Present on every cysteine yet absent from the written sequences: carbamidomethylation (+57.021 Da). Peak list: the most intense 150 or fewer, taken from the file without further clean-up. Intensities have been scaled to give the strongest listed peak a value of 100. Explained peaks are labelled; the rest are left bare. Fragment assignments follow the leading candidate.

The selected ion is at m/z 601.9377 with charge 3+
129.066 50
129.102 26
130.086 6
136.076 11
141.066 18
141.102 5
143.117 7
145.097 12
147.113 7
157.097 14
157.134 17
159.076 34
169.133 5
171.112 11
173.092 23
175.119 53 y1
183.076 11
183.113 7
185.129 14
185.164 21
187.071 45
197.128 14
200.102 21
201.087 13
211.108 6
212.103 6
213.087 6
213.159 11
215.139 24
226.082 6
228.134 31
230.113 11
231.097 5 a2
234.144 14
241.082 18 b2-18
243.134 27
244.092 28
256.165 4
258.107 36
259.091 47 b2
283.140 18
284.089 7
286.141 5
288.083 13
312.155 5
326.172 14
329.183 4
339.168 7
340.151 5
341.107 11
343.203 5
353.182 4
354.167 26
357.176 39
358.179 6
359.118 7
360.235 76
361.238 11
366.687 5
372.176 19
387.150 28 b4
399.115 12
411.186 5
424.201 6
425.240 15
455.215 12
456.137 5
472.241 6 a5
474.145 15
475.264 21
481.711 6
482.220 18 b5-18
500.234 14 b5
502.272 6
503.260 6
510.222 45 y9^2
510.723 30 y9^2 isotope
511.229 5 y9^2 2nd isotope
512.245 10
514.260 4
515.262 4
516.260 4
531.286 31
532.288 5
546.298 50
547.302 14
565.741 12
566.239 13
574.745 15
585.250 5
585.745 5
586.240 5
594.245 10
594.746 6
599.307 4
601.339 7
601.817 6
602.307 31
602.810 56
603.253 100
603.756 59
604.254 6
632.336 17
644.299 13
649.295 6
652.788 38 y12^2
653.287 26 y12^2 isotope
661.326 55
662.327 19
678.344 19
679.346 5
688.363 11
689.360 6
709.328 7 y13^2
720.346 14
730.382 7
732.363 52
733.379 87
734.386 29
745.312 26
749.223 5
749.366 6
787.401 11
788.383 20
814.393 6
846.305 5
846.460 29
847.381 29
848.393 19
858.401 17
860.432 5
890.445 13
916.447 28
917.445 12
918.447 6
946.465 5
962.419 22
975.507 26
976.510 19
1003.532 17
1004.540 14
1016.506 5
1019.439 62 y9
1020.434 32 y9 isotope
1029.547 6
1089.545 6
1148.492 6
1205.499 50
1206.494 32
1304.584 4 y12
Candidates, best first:
1. [Acetyl]-ESAGLAVDEADEEAAER - 90%
Modifications: acetylation on the N-terminus
Chemical formula: C72H114N20O34
Monoisotopic mass: 1802.7806 Da
Explained intensity: 16%
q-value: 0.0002
Protein match: Hydroxyproline O-arabinosyltransferase-like domain-containing protein (PANT1444_LOCUS20681, A0A7S0NGG4)
Protein positions: 1-17
Taxon: Phaeocystis antarctica
Precursor neutral mass: 1802.791 Da
Order not shown by the fragments: E1-S2, A3-G4, A6-D8, E9-E16

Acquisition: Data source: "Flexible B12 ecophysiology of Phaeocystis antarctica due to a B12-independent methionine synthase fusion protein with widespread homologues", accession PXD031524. Taxonomy: Phaeocystis antarctica. Cleaved with trypsin. Instrument used: Q Exactive.